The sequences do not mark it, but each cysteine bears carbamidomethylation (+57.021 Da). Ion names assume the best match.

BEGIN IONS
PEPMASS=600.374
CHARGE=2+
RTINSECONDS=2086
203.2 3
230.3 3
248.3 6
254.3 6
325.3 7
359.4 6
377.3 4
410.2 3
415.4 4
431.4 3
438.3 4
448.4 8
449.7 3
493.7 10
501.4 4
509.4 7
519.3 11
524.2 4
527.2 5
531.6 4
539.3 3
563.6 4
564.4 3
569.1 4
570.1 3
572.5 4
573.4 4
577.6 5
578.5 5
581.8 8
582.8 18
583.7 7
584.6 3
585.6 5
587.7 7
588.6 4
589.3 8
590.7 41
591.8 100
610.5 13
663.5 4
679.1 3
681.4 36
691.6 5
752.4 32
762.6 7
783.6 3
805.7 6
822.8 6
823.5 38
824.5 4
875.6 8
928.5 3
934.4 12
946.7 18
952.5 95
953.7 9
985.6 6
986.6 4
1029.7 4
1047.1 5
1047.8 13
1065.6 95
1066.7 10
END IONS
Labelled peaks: 254.3 y2 +TK(+6), 325.3 y3 +A, 438.3 y4 +L, 509.4 y5 +A, 610.5 y6 +T, 681.4 y7 +A, 752.4 y8 +A, 823.5 y9 +A, 952.5 y10 +E, 1065.6 y11 +L, 248.3 b2 +K(+6)L, 377.3 b3 +E, 448.4 b4 +A, 519.3 b5 +A, 691.6 b7 +AT, 762.6 b8 +A, 875.6 b9 +L, 946.7 b10 +A, 1047.8 b11 +T, 805.7 y9-H2O, 934.4 y10-H2O, 230.3 b2-H2O, 359.4 b3-H2O, 431.4 b4-NH3, 501.4 b5-H2O, 572.5 b6-H2O, 928.5 b10-H2O, 1029.7 b11-H2O, 591.8 prec-H2O(2+), 824.5 y9 13C, 953.7 y10 13C, 1066.7 y11 13C
Leading candidate: K(+6)LEAAATALATK(+6)
How sure: 0.99
Chemical formula: C40[13C]12H94N14O17; Monoisotopic mass: 1198.7324 Da; Share of listed intensity explained: 74%; Backbone bonds with an ion: 11 of 11; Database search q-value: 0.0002; Source protein: Large ribosomal subunit protein uL4 (Rpl4, Q9D8E6); Residues: 353-364; Precursor neutral mass: 1198.733 Da

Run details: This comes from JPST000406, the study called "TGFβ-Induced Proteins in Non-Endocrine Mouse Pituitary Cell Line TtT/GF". Material from Mus musculus was analysed. Experimental condition: strain: TtT/GF; material: cultured cells; silac mix: vehicle (light) and SB431542 TGFβ receptor I inhibitor (heavy); fraction: fraction 13. For digestion, trypsin was used. Instrument = LTQ Orbitrap. Fragment tolerance: 0.5 m/z.